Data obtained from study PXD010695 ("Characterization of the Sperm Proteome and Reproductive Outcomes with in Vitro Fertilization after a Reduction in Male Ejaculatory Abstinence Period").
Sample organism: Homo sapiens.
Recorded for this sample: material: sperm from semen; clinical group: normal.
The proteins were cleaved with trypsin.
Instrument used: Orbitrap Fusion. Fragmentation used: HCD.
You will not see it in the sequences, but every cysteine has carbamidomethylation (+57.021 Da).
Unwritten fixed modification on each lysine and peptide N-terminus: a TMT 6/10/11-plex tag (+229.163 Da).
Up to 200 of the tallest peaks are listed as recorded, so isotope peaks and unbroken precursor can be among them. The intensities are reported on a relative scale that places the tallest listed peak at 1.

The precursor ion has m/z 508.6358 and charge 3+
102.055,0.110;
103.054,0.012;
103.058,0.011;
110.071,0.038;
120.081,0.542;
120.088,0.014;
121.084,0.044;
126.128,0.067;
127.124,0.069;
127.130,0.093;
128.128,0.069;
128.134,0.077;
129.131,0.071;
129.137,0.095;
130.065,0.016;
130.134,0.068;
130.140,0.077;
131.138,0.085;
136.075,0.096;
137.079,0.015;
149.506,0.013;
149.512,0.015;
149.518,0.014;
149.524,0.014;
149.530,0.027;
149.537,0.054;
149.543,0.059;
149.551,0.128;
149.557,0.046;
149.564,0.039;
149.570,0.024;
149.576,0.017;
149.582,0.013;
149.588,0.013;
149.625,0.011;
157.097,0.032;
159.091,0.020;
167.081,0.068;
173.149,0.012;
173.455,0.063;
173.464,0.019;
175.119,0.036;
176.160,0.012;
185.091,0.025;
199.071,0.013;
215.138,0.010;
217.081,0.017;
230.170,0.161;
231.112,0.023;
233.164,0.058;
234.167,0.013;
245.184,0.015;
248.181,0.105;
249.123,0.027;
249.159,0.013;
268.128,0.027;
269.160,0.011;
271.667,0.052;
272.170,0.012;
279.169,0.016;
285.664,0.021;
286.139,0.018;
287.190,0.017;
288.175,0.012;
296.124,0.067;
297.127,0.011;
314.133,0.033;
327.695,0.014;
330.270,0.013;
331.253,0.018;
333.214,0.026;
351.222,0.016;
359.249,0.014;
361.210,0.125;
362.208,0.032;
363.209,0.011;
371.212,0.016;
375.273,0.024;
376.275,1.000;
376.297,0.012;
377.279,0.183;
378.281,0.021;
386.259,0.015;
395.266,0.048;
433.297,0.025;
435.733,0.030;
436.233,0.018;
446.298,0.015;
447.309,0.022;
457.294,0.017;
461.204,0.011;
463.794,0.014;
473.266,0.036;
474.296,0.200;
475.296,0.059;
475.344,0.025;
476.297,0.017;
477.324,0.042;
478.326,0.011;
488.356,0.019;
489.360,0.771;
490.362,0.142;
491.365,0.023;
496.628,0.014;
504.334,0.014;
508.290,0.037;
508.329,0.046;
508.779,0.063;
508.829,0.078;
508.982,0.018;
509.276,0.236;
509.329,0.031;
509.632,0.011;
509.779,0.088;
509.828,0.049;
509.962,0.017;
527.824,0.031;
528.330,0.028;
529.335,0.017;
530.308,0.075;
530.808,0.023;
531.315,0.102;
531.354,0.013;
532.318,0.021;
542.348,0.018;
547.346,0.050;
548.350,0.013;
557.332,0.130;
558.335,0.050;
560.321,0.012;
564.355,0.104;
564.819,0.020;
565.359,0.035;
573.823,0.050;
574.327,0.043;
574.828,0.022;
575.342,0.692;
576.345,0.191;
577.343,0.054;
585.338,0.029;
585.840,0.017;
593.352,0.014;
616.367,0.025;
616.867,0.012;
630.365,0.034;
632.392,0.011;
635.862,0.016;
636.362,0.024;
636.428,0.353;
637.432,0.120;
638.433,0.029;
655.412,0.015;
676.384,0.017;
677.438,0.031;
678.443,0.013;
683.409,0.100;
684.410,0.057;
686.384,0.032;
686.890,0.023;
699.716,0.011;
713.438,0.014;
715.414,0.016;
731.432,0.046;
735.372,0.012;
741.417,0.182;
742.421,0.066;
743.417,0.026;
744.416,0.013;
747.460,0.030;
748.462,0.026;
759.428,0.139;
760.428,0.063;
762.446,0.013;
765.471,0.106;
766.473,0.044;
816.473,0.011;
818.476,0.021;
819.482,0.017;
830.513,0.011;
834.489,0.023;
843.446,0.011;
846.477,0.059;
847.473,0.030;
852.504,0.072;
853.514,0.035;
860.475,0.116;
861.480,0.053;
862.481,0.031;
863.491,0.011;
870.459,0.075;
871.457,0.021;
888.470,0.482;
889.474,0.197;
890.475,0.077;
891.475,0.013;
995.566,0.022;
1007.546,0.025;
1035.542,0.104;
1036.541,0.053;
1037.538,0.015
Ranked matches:
#1 MLTPSEFLK | 99%
Modified residues: only the fixed ones; Calculated monoisotopic mass: 1522.8835 Da; Error: +1.4 ppm; Intensity explained: 69%; Cleavages seen: 8 of 8; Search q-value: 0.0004; Source protein: Hydrocephalus-inducing protein homolog (HYDIN, Q4G0P3); Residues: 45-53; Taxon: Homo sapiens
Peaks accounted for: 376.275 (y(1)), 489.360 (y(2)), 245.184 (y(2)^2), 636.428 (y(3)), 765.471 (y(4)), 852.504 (y(5)), 361.210 (b(1)), 474.296 (b(2)), 575.342 (b(3)), 759.428 (b(5)), 888.470 (b(6)), 1035.542 (b(7)), 359.249 (y(1)-17), 747.460 (y(4)-18), 834.489 (y(5)-18), 557.332 (b(3)-18), 741.417 (b(5)-18), 870.459 (b(6)-18), 333.214 (a(1)), 446.298 (a(2)), 547.346 (a(3)), 731.432 (a(5)), 860.475 (a(6)), 1007.546 (a(7)), 762.446 (precursor^2), 157.097 (PS-28 internal), 167.081 (PS-18 internal), 185.091 (PS internal), 199.071 (SE-18 internal), 215.138 (LT internal), 217.081 (SE internal), 268.128 (TPS-18 internal), 286.139 (TPS internal), 296.124 (PSE-18 internal), 314.133 (PSE internal), 461.204 (PSEF internal), 102.055 (immonium E), 120.081 (immonium F), 230.170 (intact tag), 126.128 (reporter ion), 127.124 (reporter ion), 127.130 (reporter ion), 128.128 (reporter ion), 128.134 (reporter ion), 129.131 (reporter ion), 129.137 (reporter ion), 130.134 (reporter ion), 130.140 (reporter ion), 131.138 (reporter ion), 103.058 (immonium E M+1), 121.084 (immonium F M+1), 297.127 (PSE-18 internal M+1), 377.279 (y(1) M+1), 378.281 (y(1) M+2), 475.296 (b(2) M+1), 476.297 (b(2) M+2), 490.362 (y(2) M+1), 491.365 (y(2) M+2), 548.350 (a(3) M+1), 558.335 (b(3)-18 M+1), 576.345 (b(3) M+1), 637.432 (y(3) M+1), 638.433 (y(3) M+2), 742.421 (b(5)-18 M+1), 748.462 (y(4)-18 M+1), 760.428 (b(5) M+1), 766.473 (y(4) M+1), 853.514 (y(5) M+1), 861.480 (a(6) M+1), 862.481 (a(6) M+2), 863.491 (a(6) M+3), 871.457 (b(6)-18 M+1), 889.474 (b(6) M+1), 890.475 (b(6) M+2), 891.475 (b(6) M+3), 1036.541 (b(7) M+1), 1037.538 (b(7) M+2)